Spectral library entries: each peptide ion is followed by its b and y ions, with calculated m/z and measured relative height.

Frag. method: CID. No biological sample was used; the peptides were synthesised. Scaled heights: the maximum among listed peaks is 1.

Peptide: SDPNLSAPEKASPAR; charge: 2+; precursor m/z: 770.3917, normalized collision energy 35
343.209 0.010 (y3)
430.241 0.020 (y4)
501.278 0.020 (y5)
527.246 0.030 (b5)
563.814 0.020 (y11^2)
614.278 0.010 (b6)
629.373 0.020 (y6)
669.362 1.000 (y13^2)
685.315 0.040 (b7)
726.876 0.020 (y14^2)
855.468 0.160 (y8)
926.505 0.060 (y9)
1013.537 0.110 (y10)
1126.621 0.020 (y11)

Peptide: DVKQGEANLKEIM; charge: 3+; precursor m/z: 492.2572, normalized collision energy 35
150.058 0.060 (y1)
215.103 0.030 (b2)
364.682 0.030 (b7^2)
374.207 0.020 (y6^2)
409.726 0.030 (y7^2)
421.704 0.020 (b8^2)
471.256 0.010 (b4)
474.247 0.020 (y8^2)
478.246 0.060 (b9^2)
520.280 0.080 (y4)
566.787 0.010 (y10^2)
606.815 0.130 (b11^2)
630.834 0.220 (y11^2)
633.364 0.050 (y5)
657.320 0.030 (b6)
663.357 1.000 (b12^2)
728.357 0.020 (b7)
747.407 0.040 (y6)

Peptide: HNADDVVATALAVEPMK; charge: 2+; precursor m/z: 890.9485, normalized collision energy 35
252.109 0.043 (b2)
323.146 0.057 (b3)
375.206 0.386 (y3)
411.691 0.014 (b8^2)
438.173 0.186 (b4)
480.265 0.043 (y9^2)
497.733 0.043 (b10^2)
504.249 0.171 (y4)
515.784 0.057 (y10^2)
553.200 0.257 (b5)
554.275 0.057 (b11^2)
565.318 0.029 (y11^2)
589.794 0.014 (b12^2)
603.317 0.157 (y5)
614.852 0.043 (y12^2)
639.328 0.029 (b13^2)
652.269 0.471 (b6)
672.366 0.014 (y13^2)
674.354 0.357 (y6)
703.849 0.043 (b14^2)
729.879 0.029 (y14^2)
751.337 0.371 (b7)
752.376 0.086 (b15^2)
765.398 0.029 (y15^2)
787.438 0.186 (y7)
817.896 0.100 (b16^2)
822.374 0.186 (b8)
858.475 0.428 (y8)
923.422 0.171 (b9)
959.523 0.414 (y9)
994.459 0.129 (b10)
1030.560 1.000 (y10)
1107.543 0.343 (b11)
1129.629 1.000 (y11)
1178.580 0.229 (b12)
1228.697 0.643 (y12)
1277.648 0.486 (b13)
1343.724 0.443 (y13)
1406.691 0.671 (b14)
1458.751 0.371 (y14)
1503.744 0.029 (b15)
1529.788 0.872 (y15)
1634.784 0.029 (b16)
1643.831 0.257 (y16)